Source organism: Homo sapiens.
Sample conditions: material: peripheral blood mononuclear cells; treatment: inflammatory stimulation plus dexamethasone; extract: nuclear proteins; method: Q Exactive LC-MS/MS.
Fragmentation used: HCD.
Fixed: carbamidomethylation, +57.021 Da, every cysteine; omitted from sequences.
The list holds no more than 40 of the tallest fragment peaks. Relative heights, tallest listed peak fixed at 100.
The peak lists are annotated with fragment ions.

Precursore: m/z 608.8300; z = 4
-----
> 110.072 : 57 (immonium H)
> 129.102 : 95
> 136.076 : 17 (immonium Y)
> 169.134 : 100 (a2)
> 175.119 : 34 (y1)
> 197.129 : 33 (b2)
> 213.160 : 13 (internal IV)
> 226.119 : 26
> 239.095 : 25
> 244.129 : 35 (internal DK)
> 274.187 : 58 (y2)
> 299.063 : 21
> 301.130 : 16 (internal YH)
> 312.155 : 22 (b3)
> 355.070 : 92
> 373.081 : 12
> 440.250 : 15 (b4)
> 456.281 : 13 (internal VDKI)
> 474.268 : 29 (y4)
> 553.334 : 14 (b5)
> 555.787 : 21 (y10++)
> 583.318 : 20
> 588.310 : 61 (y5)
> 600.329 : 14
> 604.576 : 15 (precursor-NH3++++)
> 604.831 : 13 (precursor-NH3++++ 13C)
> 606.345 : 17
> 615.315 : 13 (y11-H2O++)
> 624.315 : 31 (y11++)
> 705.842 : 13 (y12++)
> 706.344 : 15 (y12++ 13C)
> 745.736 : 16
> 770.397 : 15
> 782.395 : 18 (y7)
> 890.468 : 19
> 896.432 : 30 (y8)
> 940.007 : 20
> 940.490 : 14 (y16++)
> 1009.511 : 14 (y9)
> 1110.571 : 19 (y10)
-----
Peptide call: PVDKIVLQ[Deamidated]KYHTINGHNAEVR
Est. probability: 55%
Runners-up: PVDKIVLQKYHTINGHNAEVR with an M+1 precursor - 40%
From protein: Heterogeneous nuclear ribonucleoproteins A2/B1 (HNRNPA2B1, P22626); Observed mass: 2431.291 Da